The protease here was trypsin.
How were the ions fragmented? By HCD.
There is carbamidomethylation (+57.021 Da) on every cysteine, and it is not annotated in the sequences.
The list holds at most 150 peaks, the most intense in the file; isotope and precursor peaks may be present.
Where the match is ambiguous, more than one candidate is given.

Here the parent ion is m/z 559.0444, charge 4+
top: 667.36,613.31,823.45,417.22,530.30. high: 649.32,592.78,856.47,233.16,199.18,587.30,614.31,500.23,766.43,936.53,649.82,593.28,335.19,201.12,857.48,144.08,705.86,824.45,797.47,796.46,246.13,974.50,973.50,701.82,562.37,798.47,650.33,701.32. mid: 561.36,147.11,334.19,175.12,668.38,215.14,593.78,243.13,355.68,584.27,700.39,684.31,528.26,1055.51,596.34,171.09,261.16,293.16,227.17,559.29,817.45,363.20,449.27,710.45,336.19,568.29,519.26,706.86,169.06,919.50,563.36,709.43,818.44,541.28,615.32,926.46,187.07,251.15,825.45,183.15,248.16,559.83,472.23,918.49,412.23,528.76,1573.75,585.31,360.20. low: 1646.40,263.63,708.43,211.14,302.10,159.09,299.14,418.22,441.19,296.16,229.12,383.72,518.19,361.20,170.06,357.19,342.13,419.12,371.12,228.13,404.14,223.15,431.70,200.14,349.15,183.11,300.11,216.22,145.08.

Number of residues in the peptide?
20 residues in total.

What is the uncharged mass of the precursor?
2232.148 Da, the result of (m/z minus 1.00728) times 4.

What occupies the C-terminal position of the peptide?
Arginine, symbol R.

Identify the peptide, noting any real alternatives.
YGAHAIPLLIEECVHLGANR
P(correct): 0.99

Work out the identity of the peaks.
175.12  y1
360.20  y3
417.22  y4
530.30  y5
667.36  y6
334.19  y6^2+
766.43  y7
383.72  y7^2+
926.46  y8
1055.51  y9
528.26  y9^2+
592.78  y10^2+
649.32  y11^2+
705.86  y12^2+
500.23  b5
613.31  b6
355.68  b7^2+
823.45  b8
412.23  b8^2+
936.53  b9
519.26  y9-18^2+
472.23  a5
183.15  int IP-28
199.18  int LL-28
211.14  int IP
215.14  int IE-28
223.15  int HL-28
227.17  int LL
243.13  int IE
251.15  int HL
419.12  int EEC
518.19  int EECV
418.22  y4 isotope
528.76  y9^2+ isotope
593.28  y10^2+ isotope
593.78  y10^2+ 2nd isotope
649.82  y11^2+ isotope
650.33  y11^2+ 2nd isotope
824.45  b8 isotope
825.45  b8 2nd isotope

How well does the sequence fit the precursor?
We calculate m/z 559.0441, so the error is +0.5 ppm.

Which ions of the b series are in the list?
b5, b6, b7, b8 and b9.

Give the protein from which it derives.
Probable chemoreceptor glutamine deamidase CheD (cheB, Q6MQ99, Bdellovibrio bacteriovorus), residues 61 to 80.

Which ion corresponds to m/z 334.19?
Peak at m/z 334.19, assigned y6^2+: the last 6 residues (HLGANR), charge 2+.